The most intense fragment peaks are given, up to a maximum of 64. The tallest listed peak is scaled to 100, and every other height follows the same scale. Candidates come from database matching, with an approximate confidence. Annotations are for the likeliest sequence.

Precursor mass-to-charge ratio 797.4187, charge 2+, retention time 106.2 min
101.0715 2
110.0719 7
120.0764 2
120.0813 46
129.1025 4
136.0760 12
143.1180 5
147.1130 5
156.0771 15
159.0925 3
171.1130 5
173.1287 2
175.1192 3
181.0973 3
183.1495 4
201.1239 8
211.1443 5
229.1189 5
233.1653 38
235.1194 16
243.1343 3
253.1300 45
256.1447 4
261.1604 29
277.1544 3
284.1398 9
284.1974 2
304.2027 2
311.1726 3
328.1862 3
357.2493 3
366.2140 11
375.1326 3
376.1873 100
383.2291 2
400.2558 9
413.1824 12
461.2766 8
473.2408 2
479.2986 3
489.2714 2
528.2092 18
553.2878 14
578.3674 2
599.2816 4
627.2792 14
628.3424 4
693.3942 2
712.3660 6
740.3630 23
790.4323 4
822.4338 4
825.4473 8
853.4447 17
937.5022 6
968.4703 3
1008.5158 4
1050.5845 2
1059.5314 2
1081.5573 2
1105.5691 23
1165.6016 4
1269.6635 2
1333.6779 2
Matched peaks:
156.0771,y(1) +H
253.1300,y(2) +P
366.2140,y(3) +L
479.2986,y(4) +L
578.3674,y(5) +V
693.3942,y(6) +D
822.4338,y(7) +E
1008.5158,y(8) +W
1105.5691,y(9) +P
553.2878,y(9)^2
1333.6779,y(11) +DL
261.1604,b(2) +FL
376.1873,b(3) +D
489.2714,b(4) +L
235.1194,y(2)-18
233.1653,a(2)
461.2766,a(4)
183.1495,internal-LP-28
201.1239,internal-LD-28
211.1443,internal-LP
229.1189,internal-LD
256.1447,internal-PW-28
284.1398,internal-PW
328.1862,internal-DVL
413.1824,internal-PWE
528.2092,internal-PWED
627.2792,internal-PWEDV
740.3630,internal-PWEDVL
110.0719,imm H
120.0813,imm F
159.0925,imm W
Match: FLDLPWEDVLLPH (prob. 0.99)
Modifications: none | Chemical formula: C78H112N16O20 | Precursor error: -0.6 ppm | Bonds covered: 11 of 12 | Measured neutral mass: 1592.823 Da | Order not fixed by the main ion series: F1-L2

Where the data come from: The specimen is from Homo sapiens. Experimental condition: material: kidney tissue; method: LC-MS/MS, Q Exactive HF. Fragment ions were generated by HCD.